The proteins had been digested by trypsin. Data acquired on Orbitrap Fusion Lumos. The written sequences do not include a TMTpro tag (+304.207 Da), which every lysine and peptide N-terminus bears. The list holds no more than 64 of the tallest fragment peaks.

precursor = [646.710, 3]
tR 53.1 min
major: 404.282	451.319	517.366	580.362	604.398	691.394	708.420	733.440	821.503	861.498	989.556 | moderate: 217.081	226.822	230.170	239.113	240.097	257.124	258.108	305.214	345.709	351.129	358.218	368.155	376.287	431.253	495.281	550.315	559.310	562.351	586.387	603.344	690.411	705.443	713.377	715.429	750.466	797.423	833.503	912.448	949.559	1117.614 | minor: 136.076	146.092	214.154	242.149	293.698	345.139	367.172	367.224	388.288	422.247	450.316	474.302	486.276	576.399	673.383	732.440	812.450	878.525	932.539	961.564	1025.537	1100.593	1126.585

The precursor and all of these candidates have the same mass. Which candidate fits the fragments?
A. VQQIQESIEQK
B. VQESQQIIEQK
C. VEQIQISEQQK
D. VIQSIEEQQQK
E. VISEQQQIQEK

Answer: E, VISEQQQIQEK.

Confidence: 0.99
Fragment annotation:
m/z 214.154: int. QI-CO
m/z 217.081: int. SE
m/z 240.097: int. EQ-H2O
m/z 242.149: int. QI
m/z 257.124: int. QQ
m/z 258.108: int. EQ
m/z 305.214: cleaved tag
m/z 345.139: int. SEQ
m/z 345.709: y3-H2O 2+
m/z 376.287: a1
m/z 404.282: b1
m/z 451.319: y1
m/z 517.366: b2
m/z 562.351: y2-H2O
m/z 576.399: a3
m/z 580.362: y2
m/z 586.387: b3-H2O
m/z 603.344: y7 2+
m/z 604.398: b3
m/z 690.411: y3-H2O
m/z 691.394: y3-NH3
m/z 705.443: a4
m/z 708.420: y3
m/z 715.429: b4-H2O
m/z 733.440: b4
m/z 821.503: y4
m/z 833.503: a5
m/z 861.498: b5
m/z 932.539: y5-NH3
m/z 949.559: y5
m/z 961.564: a6
m/z 989.556: b6
m/z 1100.593: b7-NH3
m/z 1117.614: b7
Looks chimeric with: TSGYVTLDGHEVVTR [z=3] - y4 474.302, b3 550.315, b4 713.377, y7 797.423, b5 812.450, y8 912.448, y9 1025.537, y10 1126.585